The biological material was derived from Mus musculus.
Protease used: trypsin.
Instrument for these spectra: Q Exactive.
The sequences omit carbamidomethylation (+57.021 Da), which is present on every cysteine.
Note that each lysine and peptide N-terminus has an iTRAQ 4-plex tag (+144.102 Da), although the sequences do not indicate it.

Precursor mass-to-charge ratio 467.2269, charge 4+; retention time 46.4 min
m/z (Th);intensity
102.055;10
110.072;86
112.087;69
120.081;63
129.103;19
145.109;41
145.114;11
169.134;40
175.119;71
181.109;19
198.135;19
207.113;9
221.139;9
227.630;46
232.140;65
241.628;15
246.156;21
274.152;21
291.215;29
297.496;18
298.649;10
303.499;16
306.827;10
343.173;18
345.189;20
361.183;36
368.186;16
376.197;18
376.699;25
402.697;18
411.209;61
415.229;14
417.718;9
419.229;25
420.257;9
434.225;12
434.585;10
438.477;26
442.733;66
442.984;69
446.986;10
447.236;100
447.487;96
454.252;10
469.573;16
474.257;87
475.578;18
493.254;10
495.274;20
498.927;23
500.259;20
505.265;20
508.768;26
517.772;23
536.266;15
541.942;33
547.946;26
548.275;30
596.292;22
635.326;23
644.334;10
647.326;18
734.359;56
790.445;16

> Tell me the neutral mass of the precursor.
M = (m/z − 1.00728) × 4 = 1864.878 Da.

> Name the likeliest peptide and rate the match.
EAHNRS[+79.9663]PVSFREGR (99%)

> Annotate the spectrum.
y8^2 474.26 | imm(H) 110.07 | y1 175.12 | precursor-98^4 iso1 442.98 | imm(R-17) 112.09 | precursor-98^4 442.73 | y2 232.14 | imm(F) 120.08 | b6-98^2 411.21 | y6-17 734.36 | intact tag 145.11 | y3 361.18 | y9-98^2 508.77 | b5^2 376.70 | b4 596.29 | b1 274.15 | a1 246.16 | y4-17 500.26 | b2 345.19 | y3-18 343.17 | y6^2 376.20 | y5-17 647.33 | b5-17^2 368.19 | b3^2 241.63 | imm(E) 102.06 | a3 454.25 | b4^2 298.65

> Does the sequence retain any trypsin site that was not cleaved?
2 (after R5 and R11).

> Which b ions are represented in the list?
b1, b2, b3, b4 and b5.

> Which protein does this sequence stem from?
Serine/threonine-protein kinase SIK2 (Sik2, Q8CFH6), residues 571 to 584.